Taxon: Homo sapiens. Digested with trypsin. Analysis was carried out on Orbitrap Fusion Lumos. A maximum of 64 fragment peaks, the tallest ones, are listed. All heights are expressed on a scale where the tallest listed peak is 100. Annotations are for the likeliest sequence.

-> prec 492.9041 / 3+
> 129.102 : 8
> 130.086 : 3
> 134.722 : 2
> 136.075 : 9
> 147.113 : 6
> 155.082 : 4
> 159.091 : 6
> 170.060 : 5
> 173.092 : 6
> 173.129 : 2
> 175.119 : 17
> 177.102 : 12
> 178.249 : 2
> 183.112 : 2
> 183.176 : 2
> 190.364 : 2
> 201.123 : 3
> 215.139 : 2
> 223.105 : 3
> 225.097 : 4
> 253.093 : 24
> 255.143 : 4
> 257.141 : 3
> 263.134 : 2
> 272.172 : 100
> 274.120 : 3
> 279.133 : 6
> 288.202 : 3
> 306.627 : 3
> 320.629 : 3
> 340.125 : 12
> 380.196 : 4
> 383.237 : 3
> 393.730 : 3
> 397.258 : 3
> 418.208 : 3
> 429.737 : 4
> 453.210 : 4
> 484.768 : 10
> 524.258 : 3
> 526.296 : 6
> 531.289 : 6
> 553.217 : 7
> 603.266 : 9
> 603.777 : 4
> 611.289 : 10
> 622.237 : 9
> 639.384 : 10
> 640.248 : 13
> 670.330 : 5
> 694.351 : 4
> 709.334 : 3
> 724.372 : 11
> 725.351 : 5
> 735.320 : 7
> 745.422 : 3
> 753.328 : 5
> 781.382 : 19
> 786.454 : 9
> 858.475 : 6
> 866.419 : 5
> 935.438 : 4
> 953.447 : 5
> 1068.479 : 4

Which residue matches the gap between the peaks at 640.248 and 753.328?
gap=113.080; residue=leucine or isoleucine (L/I); residue mass=113.084

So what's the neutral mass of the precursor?
Using (m/z − 1.00728) × 3, the mass is 1475.690 Da.

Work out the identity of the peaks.
159.09 = immonium W, 173.13 = SL-CO internal, 175.12 = y1, 183.11 = SL-H2O internal, 201.12 = SL internal, 225.10 = a2, 253.09 = b2, 255.14 = y2-NH3, 272.17 = y2, 320.63 = b5++, 340.13 = SHD internal, 453.21 = LSHD internal, 524.26 = y4, 553.22 = b4, 603.27 = b10++, 611.29 = y5, 622.24 = b5-H2O, 640.25 = b5, 670.33 = y11++, 724.37 = y6, 735.32 = b6-H2O, 753.33 = b6, 866.42 = b7, 935.44 = b8-H2O, 953.45 = b8

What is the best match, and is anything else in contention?
HDWNSLLSHDPR 99%
Another precursor seems to contribute: EAFLEHLK/2 at m/z 493.77, with 147.11 = y1, 397.26 = y3, 526.30 = y4, 639.38 = y5, 786.45 = y6